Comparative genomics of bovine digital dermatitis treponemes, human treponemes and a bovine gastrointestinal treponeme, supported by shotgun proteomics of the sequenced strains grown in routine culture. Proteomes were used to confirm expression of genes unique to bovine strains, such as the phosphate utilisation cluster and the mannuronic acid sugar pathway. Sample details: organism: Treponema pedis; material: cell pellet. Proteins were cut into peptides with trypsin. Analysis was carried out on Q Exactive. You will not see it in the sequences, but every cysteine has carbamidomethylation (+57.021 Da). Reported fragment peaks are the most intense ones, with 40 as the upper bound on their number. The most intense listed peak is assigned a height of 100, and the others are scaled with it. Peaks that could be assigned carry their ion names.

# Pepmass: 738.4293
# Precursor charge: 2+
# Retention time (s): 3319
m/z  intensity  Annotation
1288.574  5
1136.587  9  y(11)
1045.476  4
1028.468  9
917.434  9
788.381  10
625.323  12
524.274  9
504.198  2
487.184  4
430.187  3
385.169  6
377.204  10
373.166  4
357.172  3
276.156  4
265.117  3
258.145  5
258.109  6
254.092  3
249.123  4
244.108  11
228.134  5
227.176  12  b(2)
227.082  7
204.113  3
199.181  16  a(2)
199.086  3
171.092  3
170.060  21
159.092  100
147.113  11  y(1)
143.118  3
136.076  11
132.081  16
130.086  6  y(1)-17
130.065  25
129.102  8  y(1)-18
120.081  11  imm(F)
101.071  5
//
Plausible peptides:
1. LIIGGAENSTFILK [0.60]
Neutral mass: 1474.844 Da